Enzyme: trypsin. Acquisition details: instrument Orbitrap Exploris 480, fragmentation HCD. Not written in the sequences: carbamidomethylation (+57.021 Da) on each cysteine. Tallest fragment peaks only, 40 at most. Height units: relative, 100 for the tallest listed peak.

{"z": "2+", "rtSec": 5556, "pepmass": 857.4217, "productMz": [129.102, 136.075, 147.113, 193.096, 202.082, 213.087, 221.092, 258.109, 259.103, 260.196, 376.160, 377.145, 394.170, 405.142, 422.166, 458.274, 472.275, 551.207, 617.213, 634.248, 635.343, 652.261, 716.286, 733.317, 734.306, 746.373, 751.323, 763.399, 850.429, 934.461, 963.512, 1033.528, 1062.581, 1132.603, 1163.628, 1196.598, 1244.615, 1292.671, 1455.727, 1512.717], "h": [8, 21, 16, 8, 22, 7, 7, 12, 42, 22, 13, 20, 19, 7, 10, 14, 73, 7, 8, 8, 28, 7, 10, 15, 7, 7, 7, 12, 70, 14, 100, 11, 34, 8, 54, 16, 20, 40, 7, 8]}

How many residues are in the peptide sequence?
The peptide is 15 residues long.

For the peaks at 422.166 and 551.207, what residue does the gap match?
Taking the difference yields 129.041, in agreement with glutamate (E), residue mass 129.043.

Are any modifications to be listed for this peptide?
No, none.

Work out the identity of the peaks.
y8 (963.512), y4 (472.275), y7 (850.429), y10 (1163.628), b3 (259.103), y11 (1292.671), y9 (1062.581), y5 (635.343), b2 (202.082), y2 (260.196), imm Y (136.075), a4 (394.170), y1 (147.113), b7-18 (733.317), y6 (763.399), b4 (422.166), int. GY-28 (193.096), b6-18 (634.248), y1-18 (129.102), y12 (1455.727), b5 (551.207), b7 (751.323), b4-17 (405.142), b6 (652.261), int. PD (213.087), int. GY (221.092), y6-17 (746.373)

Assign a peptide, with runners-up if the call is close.
* SNGYETVLSQYPDLK (99%)

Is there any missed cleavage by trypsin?
Zero missed sites.

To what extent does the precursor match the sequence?
Using the theoretical m/z of 857.4201, one obtains an error of +1.8 ppm.

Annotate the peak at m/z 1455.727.
mz=1455.727; ion=y12; description=the last 12 residues (YETVLSQYPDLK), charge 1+

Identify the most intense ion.
The annotation at m/z 963.512 is y8, which stands for the last 8 residues (LSQYPDLK), charge 1+.